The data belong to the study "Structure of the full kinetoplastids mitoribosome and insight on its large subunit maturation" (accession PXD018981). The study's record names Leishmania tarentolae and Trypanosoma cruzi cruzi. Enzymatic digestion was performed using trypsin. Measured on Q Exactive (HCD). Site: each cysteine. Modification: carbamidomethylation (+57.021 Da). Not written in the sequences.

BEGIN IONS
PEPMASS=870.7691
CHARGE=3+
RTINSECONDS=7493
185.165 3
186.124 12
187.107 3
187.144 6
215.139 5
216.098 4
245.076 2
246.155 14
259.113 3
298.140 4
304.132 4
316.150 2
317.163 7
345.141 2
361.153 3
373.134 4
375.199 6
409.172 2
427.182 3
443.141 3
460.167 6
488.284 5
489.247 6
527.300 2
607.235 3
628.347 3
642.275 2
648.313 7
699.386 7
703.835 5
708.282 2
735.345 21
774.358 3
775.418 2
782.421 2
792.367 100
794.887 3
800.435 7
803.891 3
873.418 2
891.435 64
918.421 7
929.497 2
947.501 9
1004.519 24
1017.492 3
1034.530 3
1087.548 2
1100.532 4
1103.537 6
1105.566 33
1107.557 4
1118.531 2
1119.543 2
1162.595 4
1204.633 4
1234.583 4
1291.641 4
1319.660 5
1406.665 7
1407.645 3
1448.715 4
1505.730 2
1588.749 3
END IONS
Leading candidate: TAMGKPLTFSQEDVTLVGSCIEAR
How sure: 99%
Chemical formula: C111H184N30O38S2 | Calculated mass: 2609.2829 Da | Intensity explained: 85% | Bond coverage: 19 of 23 | Protein match: Methylcrotonoyl-coa carboxylase biotinylated subunitprotein-like protein (LtaPh_3136200, A0A640KPA4) | Taxon: Leishmania tarentolae | Neutral mass: 2609.285 Da
Assignments: internal GK 186.124 | internal LT-CO 187.144 | internal LT 215.139 | internal SQ 216.098 | internal ED 245.076 | y2 246.155 | b3 304.132 | y5-NH3++ 316.150 | internal MGK 317.163 | internal SQE 345.141 | b4 361.153 | internal QED 373.134 | y3 375.199 | internal SQED 460.167 | y4 488.284 | b5 489.247 | y5 648.313 | b7 699.386 | b13++ 703.835 | y6 735.345 | y7-H2O 774.358 | b8-H2O 782.421 | y7 792.367 | b15-H2O++ 794.887 | b8 800.435 | b15++ 803.891 | y8-H2O 873.418 | y8 891.435 | b9-H2O 929.497 | b9 947.501 | y9 1004.519 | b10 1034.530 | y10-H2O 1087.548 | y10 1105.566 | b11 1162.595 | y11 1204.633 | b12 1291.641 | y12 1319.660 | b13 1406.665 | y13 1448.715 | b14 1505.730